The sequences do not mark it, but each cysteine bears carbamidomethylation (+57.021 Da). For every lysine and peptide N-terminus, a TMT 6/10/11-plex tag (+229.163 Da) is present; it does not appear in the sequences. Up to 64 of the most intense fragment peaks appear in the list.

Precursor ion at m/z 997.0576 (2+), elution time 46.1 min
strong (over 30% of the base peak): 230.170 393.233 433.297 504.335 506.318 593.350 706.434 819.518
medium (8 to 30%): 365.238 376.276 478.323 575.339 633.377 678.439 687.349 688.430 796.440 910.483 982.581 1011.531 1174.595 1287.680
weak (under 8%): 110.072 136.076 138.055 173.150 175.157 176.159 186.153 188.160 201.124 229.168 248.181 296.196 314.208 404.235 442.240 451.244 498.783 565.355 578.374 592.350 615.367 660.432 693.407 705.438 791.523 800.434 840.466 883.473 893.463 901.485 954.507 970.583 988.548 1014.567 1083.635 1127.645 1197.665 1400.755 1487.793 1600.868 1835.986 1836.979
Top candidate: YISLIYTNYEAGK
How sure: 99%
Modified residues: only the fixed ones
Monoisotopic mass: 1992.0974 Da
Matched intensity: 84%
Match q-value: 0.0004
Protein: Glutathione S-transferase P (GSTP1, P09211)
Residues: 104-116
Species: Homo sapiens
Measured neutral mass: 1992.101 Da
Stretches of unproven order: none
Labelled peaks:
cleaved tag 230.170
b1 393.233
b3 593.350
b4 706.434
b5 819.518
y3 504.335
b2 506.318
y2 433.297
a1 365.238
y8 1174.595
y1 376.276
y7 1011.531
y4 633.377
a4 678.439
y5 796.440
y6 910.483
b4-H2O 688.430
a2 478.323
b6 982.581
b3-H2O 575.339
y9 1287.680
y11 1487.793
Y immonium 136.076
b7 1083.635
a5 791.523
a3 565.355
p-NH3^2+ 988.548
b8 1197.665
y12 1600.868
y10 1400.755
internal ISL 314.208
y4-H2O 615.367
internal IS 201.124
y6-NH3 893.463
internal ISL-H2O 296.196

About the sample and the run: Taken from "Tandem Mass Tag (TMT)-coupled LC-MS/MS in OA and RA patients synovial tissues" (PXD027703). Taxonomy: Homo sapiens. Sample conditions: run type: fraction series; material: synovial tissue; mixed groups: rheumatoid arthritis pools and osteoarthritis pools; extract: high pH reversed-phase peptide fraction. Cleavage enzyme: trypsin. MS instrument: Q Exactive | fragmentation: HCD.